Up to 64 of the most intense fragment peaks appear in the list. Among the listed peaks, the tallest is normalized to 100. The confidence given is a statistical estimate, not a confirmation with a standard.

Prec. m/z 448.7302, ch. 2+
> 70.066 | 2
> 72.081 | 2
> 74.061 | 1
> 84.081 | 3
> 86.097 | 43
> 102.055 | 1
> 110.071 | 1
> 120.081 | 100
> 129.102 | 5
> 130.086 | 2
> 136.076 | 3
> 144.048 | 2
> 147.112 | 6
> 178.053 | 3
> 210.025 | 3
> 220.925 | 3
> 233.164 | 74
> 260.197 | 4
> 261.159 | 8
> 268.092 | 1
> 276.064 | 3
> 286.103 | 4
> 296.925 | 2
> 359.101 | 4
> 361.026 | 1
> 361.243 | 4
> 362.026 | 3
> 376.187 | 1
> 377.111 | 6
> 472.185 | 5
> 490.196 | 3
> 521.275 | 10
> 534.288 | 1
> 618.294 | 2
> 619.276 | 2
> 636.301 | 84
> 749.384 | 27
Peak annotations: {"y1 +K": 147.11, "y2 +L": 260.20, "y3 +T": 361.24, "y4 +C[Carbamidomethyl]": 521.28, "y5 +D": 636.30, "y6 +I": 749.38, "b2 +FI": 261.16, "b3 +D": 376.19, "y1-18": 129.10, "y1-17": 130.09, "y5-18": 618.29, "y5-17": 619.28, "a2": 233.16, "internal DC[Carbamidomethyl]": 276.06, "internal DC[Carbamidomethyl]T-18": 359.10, "internal DC[Carbamidomethyl]T": 377.11, "internal IDC[Carbamidomethyl]T": 490.20, "immonium T": 74.06, "immonium K-17": 84.08, "immonium L/I": 86.10, "immonium F": 120.08}
Call: FIDC[Carbamidomethyl]TLK (high)
Modified residues: carbamidomethylation on C4 | Monoisotopic mass: 895.4473 Da | Mass error: -1.7 ppm | Bonds covered: 6 of 6 | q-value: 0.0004 | Protein's organism: Mus musculus | Measured neutral mass: 895.446 Da | Residues whose order the peaks leave open: none

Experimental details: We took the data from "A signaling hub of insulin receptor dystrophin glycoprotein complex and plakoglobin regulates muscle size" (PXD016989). The analysed material came from Mus musculus. The study asks how plakoglobin, the dystrophin glycoprotein complex and the insulin receptor form a signaling assembly that controls mouse skeletal muscle size. Plakoglobin-containing protein complexes from mouse muscle were purified by chromatography (gel filtration, anion exchange or 6His-plakoglobin pull-down), separated by SDS-PAGE and identified by mass spectrometry. Sample conditions: extract: anion exchange (Resource Q) protein complex fraction, SDS-PAGE lane in-gel digest. Digestion protease: trypsin. Acquired on Q Exactive with HCD.